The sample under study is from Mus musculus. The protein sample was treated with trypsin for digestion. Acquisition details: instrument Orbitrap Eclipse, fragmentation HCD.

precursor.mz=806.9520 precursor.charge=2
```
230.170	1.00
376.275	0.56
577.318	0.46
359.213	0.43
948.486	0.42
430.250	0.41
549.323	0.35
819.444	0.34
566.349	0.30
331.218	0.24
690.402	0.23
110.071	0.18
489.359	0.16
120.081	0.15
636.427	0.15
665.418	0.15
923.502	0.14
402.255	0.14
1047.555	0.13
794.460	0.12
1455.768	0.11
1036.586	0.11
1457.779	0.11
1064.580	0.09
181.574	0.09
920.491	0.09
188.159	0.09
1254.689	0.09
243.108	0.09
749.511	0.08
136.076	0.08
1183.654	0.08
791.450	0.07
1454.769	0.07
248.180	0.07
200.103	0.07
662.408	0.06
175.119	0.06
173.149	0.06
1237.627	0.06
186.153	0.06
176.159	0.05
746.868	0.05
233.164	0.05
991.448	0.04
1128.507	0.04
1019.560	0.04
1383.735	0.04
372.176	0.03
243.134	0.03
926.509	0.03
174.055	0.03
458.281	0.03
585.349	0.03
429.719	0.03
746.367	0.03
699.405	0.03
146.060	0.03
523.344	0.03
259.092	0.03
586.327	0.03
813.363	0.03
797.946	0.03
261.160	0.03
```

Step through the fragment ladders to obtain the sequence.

The precursor at m/z 806.9520, charge 2+, has a neutral mass of 1611.889 Da.

y ladder, starting at 19.018 for water plus a proton, read from the C-terminus:
y1 376.275: +357.257 = K(+229.16)
y2 566.349: +190.074 = W(+3.99)
y3 665.418: +99.069 = V
y4 794.460: +129.042 = E
y5 923.502: +129.042 = E
y6 1036.586: +113.084 = L/I
y7 1183.654: +147.068 = F
y8 1254.689: +71.035 = A
MH+ minus the last y ion: 358.21 = E with the terminal +229.16

b series (read from the N-terminus; start 1.007, a proton):
b1 359.213: +358.206 = E with the terminal +229.16
b2 430.250: +71.037 = A
b3 577.318: +147.068 = F
b4 690.402: +113.084 = L/I
b5 819.444: +129.042 = E
b6 948.486: +129.042 = E
b7 1047.555: +99.069 = V
b8 1237.627: +190.072 = W(+3.99)
What remains between the final b ion and the whole peptide (MH+, less water)? 357.26 = K(+229.16)

Result: (tmt)-EAFLEEVW(kyn)K(tmt), 1611.891 Da (calculated). These steps cannot tell L from I.

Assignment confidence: fairly high
Annotation: 376.275 -> y1; 566.349 -> y2; 665.418 -> y3; 794.460 -> y4; 923.502 -> y5; 1036.586 -> y6; 1183.654 -> y7; 1254.689 -> y8; 359.213 -> b1; 430.250 -> b2; 577.318 -> b3; 690.402 -> b4; 819.444 -> b5; 948.486 -> b6; 1047.555 -> b7; 1237.627 -> b8; 1019.560 -> y6-NH3; 331.218 -> a1; 402.255 -> a2; 549.323 -> a3; 662.408 -> a4; 791.450 -> a5; 920.491 -> a6; 797.946 -> precursor-H2O^2; 233.164 -> internal FL-CO; 243.134 -> internal LE; 259.092 -> internal EE; 261.160 -> internal FL; 372.176 -> internal LEE; 120.081 -> imm. F; 230.170 -> cleaved tag